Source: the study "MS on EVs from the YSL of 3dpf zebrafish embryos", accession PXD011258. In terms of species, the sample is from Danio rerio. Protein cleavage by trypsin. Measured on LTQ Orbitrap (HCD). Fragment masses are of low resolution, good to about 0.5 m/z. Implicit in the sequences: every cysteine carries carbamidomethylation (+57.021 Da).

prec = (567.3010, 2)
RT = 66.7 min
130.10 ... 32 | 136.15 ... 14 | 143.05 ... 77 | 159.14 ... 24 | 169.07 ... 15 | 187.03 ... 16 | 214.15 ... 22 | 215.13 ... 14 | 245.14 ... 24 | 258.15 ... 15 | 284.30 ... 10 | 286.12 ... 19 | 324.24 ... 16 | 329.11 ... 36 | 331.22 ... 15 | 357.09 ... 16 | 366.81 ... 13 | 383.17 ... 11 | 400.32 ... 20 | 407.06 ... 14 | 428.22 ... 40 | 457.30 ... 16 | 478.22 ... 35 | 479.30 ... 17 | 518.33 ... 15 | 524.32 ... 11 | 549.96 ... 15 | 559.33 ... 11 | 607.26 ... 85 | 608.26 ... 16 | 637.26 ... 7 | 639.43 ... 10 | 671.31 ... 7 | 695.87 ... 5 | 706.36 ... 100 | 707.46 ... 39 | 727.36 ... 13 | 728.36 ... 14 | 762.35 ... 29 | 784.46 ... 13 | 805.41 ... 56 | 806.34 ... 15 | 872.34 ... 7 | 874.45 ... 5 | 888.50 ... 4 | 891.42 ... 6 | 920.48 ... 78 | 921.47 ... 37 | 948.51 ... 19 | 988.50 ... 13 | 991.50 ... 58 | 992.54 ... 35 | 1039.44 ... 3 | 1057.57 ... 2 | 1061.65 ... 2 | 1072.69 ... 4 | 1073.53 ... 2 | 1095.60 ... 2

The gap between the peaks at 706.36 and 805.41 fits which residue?
The gap amounts to 99.05; the matching residue is valine (V) at residue mass 99.07.

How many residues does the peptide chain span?
11 amino acid residues.

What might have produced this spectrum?
AAADVVEFGVR (very strong, 99%)

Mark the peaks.
143.05 (b2), 214.15 (b3), 329.11 (b4), 331.22 (y3), 428.22 (b5), 478.22 (y4), 607.26 (y5), 608.26 (y5 M+1), 706.36 (y6), 707.46 (y6 M+1), 805.41 (y7), 806.34 (y7 M+1), 920.48 (y8), 921.47 (y8 M+1), 991.50 (y9), 992.54 (y9 M+1)

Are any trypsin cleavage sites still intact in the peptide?
Count: 0.

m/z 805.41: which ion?
Identity of m/z 805.41: y7 - the last 7 residues (VVEFGVR), charge 1+.